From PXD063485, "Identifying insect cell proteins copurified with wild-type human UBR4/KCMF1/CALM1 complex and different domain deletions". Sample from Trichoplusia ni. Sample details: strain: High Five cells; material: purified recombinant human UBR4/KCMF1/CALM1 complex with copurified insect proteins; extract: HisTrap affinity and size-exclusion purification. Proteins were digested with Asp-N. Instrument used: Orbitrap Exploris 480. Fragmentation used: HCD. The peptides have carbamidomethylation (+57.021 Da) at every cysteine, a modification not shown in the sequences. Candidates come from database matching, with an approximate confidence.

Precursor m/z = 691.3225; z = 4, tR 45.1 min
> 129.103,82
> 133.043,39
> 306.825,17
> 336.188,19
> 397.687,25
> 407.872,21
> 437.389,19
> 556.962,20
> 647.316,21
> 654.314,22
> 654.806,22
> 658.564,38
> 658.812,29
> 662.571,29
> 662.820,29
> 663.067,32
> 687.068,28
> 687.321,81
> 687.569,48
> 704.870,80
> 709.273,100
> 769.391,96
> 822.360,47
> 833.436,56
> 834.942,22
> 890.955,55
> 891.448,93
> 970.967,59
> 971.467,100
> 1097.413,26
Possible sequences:
- DRYCNICDKEFTKRAAYQRHM [90%]
Theoretical neutral mass: 2761.2635 Da; Explained intensity: 67%; Cleavages seen: 7 of 20; Source protein: Zinc finger protein Xfin-like (LOC113504581, A0A7E5WRG6); Protein positions: 1397-1417; Measured neutral mass: 2761.261 Da
Fragment annotation: 704.870: y11^2, 769.391: y12^2 +E, 833.436: y13^2 +K, 890.955: y14^2 +D, 970.967: y15^2 +C, 662.571: y20^4, 709.273: b5, 822.360: b6 +I, 1097.413: b8 +CD, 687.068: p-17^4, 133.043: imm. C(cam), 662.820: y20^4 isotope, 663.067: y20^4 2nd isotope, 687.321: p-17^4 isotope, 687.569: p-17^4 2nd isotope, 971.467: y15^2 isotope